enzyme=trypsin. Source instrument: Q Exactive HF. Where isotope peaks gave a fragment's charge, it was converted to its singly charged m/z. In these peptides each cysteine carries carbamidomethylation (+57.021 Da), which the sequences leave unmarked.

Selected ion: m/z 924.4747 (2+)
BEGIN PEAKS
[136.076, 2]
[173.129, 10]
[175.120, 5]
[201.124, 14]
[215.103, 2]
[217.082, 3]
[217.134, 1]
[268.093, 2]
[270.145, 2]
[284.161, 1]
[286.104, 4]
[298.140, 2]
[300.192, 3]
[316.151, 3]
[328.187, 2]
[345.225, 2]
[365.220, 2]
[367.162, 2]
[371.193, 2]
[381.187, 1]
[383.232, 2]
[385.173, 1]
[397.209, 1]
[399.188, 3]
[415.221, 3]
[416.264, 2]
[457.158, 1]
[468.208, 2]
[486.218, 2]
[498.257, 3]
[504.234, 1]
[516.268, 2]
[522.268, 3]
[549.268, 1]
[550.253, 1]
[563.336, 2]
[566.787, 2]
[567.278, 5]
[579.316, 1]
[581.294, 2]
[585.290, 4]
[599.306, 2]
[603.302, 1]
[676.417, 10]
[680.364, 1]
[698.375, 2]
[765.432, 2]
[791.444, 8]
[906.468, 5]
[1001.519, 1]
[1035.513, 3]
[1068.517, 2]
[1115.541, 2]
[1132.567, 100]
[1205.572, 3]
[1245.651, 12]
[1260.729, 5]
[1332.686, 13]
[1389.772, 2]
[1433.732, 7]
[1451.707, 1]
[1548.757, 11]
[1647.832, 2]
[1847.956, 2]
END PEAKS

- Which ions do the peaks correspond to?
  1132.567 [y10] | 201.124 [b2] | 1332.686 [y12] | 1245.651 [y11] | 1548.757 [y14] | 676.417 [y6] | 173.129 [a2] | 791.444 [y7] | 1433.732 [y13] | 906.468 [y8] | 175.120 [y1] | 585.290 [b6-H2O] | 217.082 [int(DT)] | 300.192 [b3] | 1035.513 [y9] | 316.151 [int(VDT)] | 415.221 [b4] | 498.257 [b5-H2O] | 516.268 [b5] | 298.140 [int(VDT-H2O)] | 698.375 [b7-H2O] | 566.787 [y10(2+)] | 1115.541 [y10-NH3] | 1847.956 [precursor] | 345.225 [y3] | 563.336 [y5] | 1647.832 [y15] | 215.103 [int(VD)] | 328.187 [int(LVD)] | 416.264 [y4] | 603.302 [b6] | 457.158 [int(PEDD)] | 397.209 [b4-H2O]

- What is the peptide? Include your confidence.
  SLVDTSLPEDDLFAGIR
Certainty: very high, 99%

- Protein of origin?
  Mycothiol S-conjugate amidase (mca2, A0ABY3YZN6), residues 272 to 288.

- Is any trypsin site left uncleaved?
  The peptide contains none.

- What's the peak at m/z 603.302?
  m/z 603.302 is labelled b6, which refers to the first 6 residues (SLVDTS), charge 1+.